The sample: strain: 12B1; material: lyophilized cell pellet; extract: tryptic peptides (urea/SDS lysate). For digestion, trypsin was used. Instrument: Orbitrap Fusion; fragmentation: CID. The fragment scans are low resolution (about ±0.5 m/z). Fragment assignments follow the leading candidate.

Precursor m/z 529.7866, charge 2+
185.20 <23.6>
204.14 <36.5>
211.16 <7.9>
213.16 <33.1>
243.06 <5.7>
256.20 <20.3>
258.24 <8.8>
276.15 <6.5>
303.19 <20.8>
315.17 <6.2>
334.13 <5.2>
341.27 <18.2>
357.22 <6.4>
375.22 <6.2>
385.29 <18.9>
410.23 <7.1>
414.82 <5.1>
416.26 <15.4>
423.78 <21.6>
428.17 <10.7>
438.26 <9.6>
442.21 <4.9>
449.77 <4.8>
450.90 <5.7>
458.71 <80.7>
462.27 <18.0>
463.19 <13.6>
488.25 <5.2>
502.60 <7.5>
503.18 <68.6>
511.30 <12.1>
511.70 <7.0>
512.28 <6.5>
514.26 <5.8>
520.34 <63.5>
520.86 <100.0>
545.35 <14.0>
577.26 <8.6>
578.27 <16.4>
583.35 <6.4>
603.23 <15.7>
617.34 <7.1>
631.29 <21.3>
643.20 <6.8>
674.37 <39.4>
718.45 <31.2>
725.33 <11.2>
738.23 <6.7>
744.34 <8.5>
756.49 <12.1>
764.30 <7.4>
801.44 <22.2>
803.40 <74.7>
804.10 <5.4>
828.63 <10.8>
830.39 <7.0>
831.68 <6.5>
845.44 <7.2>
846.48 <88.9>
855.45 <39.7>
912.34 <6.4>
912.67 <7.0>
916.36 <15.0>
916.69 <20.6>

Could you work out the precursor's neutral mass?
Applying (m/z − 1.00728) × 2 yields 1057.559 Da.

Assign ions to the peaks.
520.86 parent-H2O++; 458.71 y8++; 803.40 y7; 855.45 b8; 674.37 y6; 204.14 y2; 303.19 y3; 256.20 b3; 385.29 b4; 416.26 y4; 916.36 y8; 545.35 y5; 756.49 b7; 643.20 b6; 912.34 b9; 357.22 a4; 514.26 b5

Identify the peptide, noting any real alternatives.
{"AAIEEEIVGK": "99%"}

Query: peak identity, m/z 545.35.
It is y5 at m/z 545.35: the last 5 residues (EIVGK), charge 1+.

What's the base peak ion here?
The peak at m/z 520.86 belongs to parent-H2O++, i.e. the whole peptide after loss of water.